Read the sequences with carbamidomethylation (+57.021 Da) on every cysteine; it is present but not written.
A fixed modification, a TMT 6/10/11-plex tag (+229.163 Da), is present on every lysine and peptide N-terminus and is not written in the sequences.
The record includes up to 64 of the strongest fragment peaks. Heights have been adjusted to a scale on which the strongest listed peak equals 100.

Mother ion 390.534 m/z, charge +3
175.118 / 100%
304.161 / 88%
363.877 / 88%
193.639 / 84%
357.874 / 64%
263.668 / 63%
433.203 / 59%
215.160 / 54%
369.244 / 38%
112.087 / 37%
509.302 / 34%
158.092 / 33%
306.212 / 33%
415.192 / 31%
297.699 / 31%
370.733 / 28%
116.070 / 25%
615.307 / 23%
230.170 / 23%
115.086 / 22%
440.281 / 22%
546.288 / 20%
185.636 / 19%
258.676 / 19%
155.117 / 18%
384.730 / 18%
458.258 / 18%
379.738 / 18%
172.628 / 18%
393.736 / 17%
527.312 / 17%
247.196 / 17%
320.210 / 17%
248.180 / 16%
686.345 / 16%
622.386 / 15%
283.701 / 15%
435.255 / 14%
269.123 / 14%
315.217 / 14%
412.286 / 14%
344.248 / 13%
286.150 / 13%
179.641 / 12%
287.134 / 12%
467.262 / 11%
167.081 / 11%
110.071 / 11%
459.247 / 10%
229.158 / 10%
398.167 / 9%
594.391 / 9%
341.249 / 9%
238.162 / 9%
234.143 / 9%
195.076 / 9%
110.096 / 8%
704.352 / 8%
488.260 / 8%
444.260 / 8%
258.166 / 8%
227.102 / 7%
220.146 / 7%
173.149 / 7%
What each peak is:
175.118 y1
304.161 y2
433.203 y3
546.288 y4
193.639 b1(2+)
229.158 b2(2+)
158.092 y1-NH3
286.150 y2-H2O
287.134 y2-NH3
415.192 y3-H2O
615.307 y5-H3PO4
686.345 y6-H3PO4
440.281 b2-NH3
263.668 b3-H3PO4(2+)
320.210 b4-H3PO4(2+)
384.730 b5-H3PO4(2+)
357.874 precursor-H3PO4(3+)
112.087 R-NH3 immonium
230.170 cleaved tag
Peptide call: RAS[+79.9663]LEER - 99%
Modifications: phosphorylation on S3
Calculated monoisotopic mass: 1168.5804 Da
From protein: Peroxisome biogenesis factor 10 (PEX10, O60683)
Protein positions: 259-265
Species: Homo sapiens
Observed mass: 1168.580 Da

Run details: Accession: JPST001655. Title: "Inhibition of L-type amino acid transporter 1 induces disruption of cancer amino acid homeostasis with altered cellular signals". Source organism: Homo sapiens. Sample conditions: material: biliary tract cancer cells; strain: KKU-100; time: 15 min; extract: Fe(III)-IMAC phosphopeptide enrichment. Protein digestion was performed with trypsin. Tandem mass spectra were obtained on Q Exactive.